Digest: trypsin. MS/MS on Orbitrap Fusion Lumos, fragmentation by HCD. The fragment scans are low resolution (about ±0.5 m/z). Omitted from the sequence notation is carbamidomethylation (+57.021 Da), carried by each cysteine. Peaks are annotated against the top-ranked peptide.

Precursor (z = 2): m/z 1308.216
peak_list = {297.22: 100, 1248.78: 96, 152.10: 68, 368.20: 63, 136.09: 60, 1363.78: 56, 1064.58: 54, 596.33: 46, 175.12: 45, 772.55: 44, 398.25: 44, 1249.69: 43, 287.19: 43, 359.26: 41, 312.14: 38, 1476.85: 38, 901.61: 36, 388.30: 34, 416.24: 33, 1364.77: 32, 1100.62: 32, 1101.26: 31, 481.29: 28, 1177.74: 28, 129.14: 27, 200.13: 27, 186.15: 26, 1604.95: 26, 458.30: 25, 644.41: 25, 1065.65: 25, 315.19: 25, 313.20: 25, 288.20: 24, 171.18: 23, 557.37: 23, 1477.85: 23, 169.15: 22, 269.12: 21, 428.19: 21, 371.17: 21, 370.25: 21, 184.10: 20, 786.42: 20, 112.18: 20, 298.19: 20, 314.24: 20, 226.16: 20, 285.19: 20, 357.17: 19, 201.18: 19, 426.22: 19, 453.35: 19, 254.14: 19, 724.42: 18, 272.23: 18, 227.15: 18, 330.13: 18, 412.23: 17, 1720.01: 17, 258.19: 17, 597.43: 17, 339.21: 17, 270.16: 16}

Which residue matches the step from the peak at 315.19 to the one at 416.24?
Subtraction gives 101.05, which matches the residue mass of threonine (T) (101.05).

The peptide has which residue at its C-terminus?
Arginine [R].

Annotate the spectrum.
136.09 (Y immonium), 175.12 (y1), 184.10 (b3-H2O), 287.19 (a4), 297.22 (b4-H2O), 315.19 (b4), 359.26 (y3), 388.30 (a5), 398.25 (b5-H2O), 416.24 (b5), 458.30 (y4), 557.37 (y5), 644.41 (y6), 772.55 (y7), 901.61 (y8), 1064.58 (y9), 1065.65 (y9 13C), 1100.62 (y20++), 1177.74 (y10), 1248.78 (y11), 1249.69 (y11 13C), 1363.78 (y12), 1364.77 (y12 13C), 1476.85 (y13), 1477.85 (y13 13C), 1604.95 (y14), 1720.01 (y15)

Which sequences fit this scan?
GSGLTPAQALDKLDALYEQSVVALR (very likely)